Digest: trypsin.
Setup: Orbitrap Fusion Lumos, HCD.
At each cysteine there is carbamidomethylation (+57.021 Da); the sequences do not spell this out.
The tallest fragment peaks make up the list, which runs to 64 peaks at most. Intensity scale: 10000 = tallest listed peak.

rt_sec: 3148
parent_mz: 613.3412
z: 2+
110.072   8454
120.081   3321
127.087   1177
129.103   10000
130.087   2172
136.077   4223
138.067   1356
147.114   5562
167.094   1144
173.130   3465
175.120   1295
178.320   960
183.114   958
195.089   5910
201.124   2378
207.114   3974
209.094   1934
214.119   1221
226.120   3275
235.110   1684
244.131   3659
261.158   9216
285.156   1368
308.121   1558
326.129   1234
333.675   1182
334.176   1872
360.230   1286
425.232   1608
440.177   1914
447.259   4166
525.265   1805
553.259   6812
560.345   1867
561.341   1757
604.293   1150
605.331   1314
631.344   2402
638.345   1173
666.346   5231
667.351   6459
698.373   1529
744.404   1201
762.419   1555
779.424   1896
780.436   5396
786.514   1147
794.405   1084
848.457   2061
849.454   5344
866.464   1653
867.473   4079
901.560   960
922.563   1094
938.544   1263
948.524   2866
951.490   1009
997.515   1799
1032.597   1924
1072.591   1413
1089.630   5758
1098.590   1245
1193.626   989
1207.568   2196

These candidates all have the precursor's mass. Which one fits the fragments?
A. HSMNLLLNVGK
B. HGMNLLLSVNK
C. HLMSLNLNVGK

Candidate B.

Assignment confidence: 0.90
Fragment matches: 110.072 [Imm-H], 129.103 [y1-H2O], 130.087 [y1-NH3], 147.114 [y1], 167.094 [a2], 195.089 [b2], 244.131 [y2-NH3], 261.158 [y2], 308.121 [b3-H2O], 326.129 [b3], 333.675 [b6^2+], 360.230 [y3], 440.177 [b4], 447.259 [y4], 525.265 [a5], 553.259 [b5], 560.345 [y5], 638.345 [a6], 666.346 [b6], 779.424 [b7], 786.514 [y7], 848.457 [b8-H2O], 866.464 [b8]